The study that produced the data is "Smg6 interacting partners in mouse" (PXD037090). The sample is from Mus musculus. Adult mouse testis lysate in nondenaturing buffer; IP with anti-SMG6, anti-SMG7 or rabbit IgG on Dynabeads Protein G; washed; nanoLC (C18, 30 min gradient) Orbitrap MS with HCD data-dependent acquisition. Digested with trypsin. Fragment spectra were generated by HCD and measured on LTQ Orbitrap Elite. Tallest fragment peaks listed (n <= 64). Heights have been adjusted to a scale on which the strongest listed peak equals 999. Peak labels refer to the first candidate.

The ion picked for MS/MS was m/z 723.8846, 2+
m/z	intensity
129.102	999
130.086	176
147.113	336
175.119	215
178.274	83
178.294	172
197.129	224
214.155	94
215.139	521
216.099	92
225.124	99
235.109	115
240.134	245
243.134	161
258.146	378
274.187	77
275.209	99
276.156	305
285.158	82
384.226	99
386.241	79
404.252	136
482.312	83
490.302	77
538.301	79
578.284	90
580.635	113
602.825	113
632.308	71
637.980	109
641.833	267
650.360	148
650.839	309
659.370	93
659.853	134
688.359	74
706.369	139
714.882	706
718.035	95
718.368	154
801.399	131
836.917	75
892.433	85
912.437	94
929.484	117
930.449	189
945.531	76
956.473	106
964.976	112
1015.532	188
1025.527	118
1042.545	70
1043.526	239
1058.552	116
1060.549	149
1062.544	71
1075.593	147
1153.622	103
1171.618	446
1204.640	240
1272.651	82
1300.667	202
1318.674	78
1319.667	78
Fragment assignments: 129.10 = y1-H2O+, 714.88 = precursor-H2O++, 215.14 = a2+, 1171.62 = b9+, 258.15 = y2-H2O+, 147.11 = y1+, 650.84 = b10++, 276.16 = y2+, 641.83 = b10-H2O++, 1204.64 = y9+, 1043.53 = b8+, 1300.67 = b10+, 930.45 = b7+, 1015.53 = a8+, 130.09 = y1-NH3+, 243.13 = b2+, 650.36 = y10-H2O++, 1075.59 = y8+, 404.25 = y3+, 801.40 = b6+, 1025.53 = b8-H2O+, 1058.55 = y8-NH3+, 602.83 = y9++, 1153.62 = b9-H2O+, 225.12 = b2-H2O+, 912.44 = b7-H2O+, 659.37 = y10++, 538.30 = y8++, 386.24 = y3-H2O+
Top hit: ELEC(cam)IREIKEK
Confidence: 0.99
Mods: carbamidomethylation on C4; Chemical formula: C61H107N17O21S; Theoretical neutral mass: 1445.7548 Da; Precursor error: -0.1 ppm; Share of listed intensity explained: 65%; Species: Mus musculus; Stretches of unproven order: C4-R6